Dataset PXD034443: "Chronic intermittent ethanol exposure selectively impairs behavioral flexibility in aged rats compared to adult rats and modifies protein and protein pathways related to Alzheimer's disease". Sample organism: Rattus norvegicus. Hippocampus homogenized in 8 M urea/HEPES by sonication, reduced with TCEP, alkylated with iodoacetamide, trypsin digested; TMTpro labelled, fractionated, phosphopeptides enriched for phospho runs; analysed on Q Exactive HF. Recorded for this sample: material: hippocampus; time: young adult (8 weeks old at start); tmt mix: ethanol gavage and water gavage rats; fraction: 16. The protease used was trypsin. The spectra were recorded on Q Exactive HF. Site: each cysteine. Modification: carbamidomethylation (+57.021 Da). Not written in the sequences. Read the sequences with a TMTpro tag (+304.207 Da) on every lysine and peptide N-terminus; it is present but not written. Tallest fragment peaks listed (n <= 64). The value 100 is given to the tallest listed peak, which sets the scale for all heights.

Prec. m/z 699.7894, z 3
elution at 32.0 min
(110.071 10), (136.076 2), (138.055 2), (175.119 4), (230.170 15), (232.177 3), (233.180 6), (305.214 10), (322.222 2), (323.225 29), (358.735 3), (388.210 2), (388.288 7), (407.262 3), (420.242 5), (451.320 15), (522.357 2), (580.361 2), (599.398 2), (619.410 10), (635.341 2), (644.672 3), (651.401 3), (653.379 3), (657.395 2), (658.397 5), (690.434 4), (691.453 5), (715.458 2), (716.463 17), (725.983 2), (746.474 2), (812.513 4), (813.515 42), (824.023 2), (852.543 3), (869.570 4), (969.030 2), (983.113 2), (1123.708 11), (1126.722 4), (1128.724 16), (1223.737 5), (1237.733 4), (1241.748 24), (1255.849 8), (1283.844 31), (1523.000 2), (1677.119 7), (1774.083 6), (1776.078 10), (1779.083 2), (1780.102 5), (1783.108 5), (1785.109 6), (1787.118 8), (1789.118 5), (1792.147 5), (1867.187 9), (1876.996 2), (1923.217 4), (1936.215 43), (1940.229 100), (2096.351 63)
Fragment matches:
- y1, 451.320
- y2, 522.357
- y3, 619.410
- y4, 716.463
- y4++, 358.735
- y5, 813.515
- y5++, 407.262
- b1, 420.242
- b2, 852.543
- b4++, 691.453
- b7++, 824.023
- cleaved tag, 305.214
Hits:
1. DKKPPPAK, 0.99
Modifications: only the fixed ones | Formula: C72[13C]28H169N15[15N]8O23 | Precursor mass error: -0.0 ppm | Intensity explained: 19% | From protein: Protein piccolo (Pclo, Q9JKS6) | Organism: Rattus norvegicus | Residues the ladder does not order: none